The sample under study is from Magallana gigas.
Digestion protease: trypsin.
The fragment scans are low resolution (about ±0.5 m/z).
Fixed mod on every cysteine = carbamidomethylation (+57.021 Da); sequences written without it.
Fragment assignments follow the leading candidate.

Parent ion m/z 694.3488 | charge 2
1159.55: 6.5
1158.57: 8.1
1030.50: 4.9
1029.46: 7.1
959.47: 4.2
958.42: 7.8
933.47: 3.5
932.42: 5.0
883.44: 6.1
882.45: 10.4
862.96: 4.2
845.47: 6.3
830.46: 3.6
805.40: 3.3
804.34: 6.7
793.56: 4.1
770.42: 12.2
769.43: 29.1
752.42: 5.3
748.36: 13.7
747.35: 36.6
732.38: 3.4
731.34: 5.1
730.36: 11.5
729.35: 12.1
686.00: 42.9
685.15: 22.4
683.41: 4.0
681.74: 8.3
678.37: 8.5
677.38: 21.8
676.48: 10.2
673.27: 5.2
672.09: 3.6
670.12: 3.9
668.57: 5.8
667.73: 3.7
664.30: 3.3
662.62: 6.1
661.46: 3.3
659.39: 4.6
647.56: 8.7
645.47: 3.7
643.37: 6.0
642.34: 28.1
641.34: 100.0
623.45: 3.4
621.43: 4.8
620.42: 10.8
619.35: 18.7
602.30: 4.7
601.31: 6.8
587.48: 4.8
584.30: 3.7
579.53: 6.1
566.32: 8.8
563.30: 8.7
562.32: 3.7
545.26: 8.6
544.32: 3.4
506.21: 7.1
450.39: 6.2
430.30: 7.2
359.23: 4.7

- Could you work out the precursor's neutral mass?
  In daltons, 1386.683, from (m/z − 1.00728) × 2.

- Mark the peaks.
  430.30 = y4, 544.32 = y5 +N, 641.34 = y6 +P, 769.43 = y7 +Q, 882.45 = y8 +L, 1029.46 = y9 +F, 1158.57 = y10 +E, 359.23 = b3 +TQE, 506.21 = b4 +F, 619.35 = b5 +L, 747.35 = b6 +Q, 958.42 = b8 +PN, 752.42 = y7-NH3, 601.31 = b5-H2O, 729.35 = b6-H2O, 685.15 = parent-H2O++, 642.34 = y6 iso1, 748.36 = b6 iso1, 770.42 = y7 iso1, 883.44 = y8 iso1, 959.47 = b8 iso1, 1030.50 = y9 iso1, 1159.55 = y10 iso1

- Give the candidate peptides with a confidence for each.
  TQEFLQPNPASR
Conf.: 99%
Other candidates: none found

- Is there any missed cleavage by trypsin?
  Zero missed sites.